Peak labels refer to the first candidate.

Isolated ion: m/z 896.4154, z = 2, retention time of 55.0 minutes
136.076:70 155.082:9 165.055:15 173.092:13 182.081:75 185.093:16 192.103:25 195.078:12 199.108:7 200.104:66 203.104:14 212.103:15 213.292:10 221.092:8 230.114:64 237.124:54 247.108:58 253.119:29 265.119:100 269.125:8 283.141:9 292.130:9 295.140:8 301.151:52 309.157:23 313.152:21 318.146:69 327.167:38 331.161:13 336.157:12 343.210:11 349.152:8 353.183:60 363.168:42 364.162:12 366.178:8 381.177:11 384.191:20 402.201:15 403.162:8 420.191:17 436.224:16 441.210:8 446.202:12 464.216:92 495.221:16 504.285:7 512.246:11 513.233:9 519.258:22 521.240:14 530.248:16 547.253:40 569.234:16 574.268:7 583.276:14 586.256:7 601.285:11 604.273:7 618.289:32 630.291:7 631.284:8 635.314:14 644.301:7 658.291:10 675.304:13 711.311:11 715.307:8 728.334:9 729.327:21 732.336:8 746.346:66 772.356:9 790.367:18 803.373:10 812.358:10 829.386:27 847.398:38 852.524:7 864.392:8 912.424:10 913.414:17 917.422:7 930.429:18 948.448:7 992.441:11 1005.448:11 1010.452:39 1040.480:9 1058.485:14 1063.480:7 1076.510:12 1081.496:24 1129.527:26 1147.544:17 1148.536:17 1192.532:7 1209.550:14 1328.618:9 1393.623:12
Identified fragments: 182.081 -> y1 | 253.119 -> y2 | 381.177 -> y3 | 583.276 -> y5 | 1328.618 -> y12 | 265.119 -> b2 | 336.157 -> b3 | 464.216 -> b4 | 790.367 -> b7 | 847.398 -> b8 | 1010.452 -> b9 | 1081.496 -> b10 | 1209.550 -> b11 | 363.168 -> y3-H2O | 247.108 -> b2-H2O | 318.146 -> b3-H2O | 446.202 -> b4-H2O | 644.301 -> b6-H2O | 772.356 -> b7-H2O | 829.386 -> b8-H2O | 992.441 -> b9-H2O | 1063.480 -> b10-H2O | 1192.532 -> b11-NH3 | 237.124 -> a2 | 283.141 -> internal TAQ-H2O | 292.130 -> internal GYA | 301.151 -> internal TAQ | 309.157 -> internal QPT-H2O | 313.152 -> internal QTT-H2O | 327.167 -> internal QPT | 331.161 -> internal QTT | 349.152 -> internal QGY | 384.191 -> internal PTQG | 402.201 -> internal AQTT | 420.191 -> internal QGYA | 547.253 -> internal PTQGY | 618.289 -> internal PTQGYA | 136.076 -> imm(Y)
Match: YTAQPTQGYAQTTQAY
Certainty: 0.99
PTMs: none; Precursor error: +2.8 ppm; Explained intensity: 55%; Bonds covered: 11 of 15; From protein: RNA-binding protein EWS (EWSR1, Q01844); Position in protein: 21-36; Protein's organism: Homo sapiens; Measured neutral mass: 1790.816 Da; Stretches of unproven order: Y1-T2, P5-Q7

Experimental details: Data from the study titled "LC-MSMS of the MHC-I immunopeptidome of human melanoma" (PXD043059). Organism of origin: Homo sapiens. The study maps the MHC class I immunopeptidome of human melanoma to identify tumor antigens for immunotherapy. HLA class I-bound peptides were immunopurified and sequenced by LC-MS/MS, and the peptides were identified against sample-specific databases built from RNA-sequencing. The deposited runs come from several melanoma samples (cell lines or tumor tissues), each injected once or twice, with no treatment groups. Conditions of this sample: extract: MHC class I immunoprecipitated peptides. No enzymatic digestion preceded the measurement of these peptides. The instrument was orbitrap.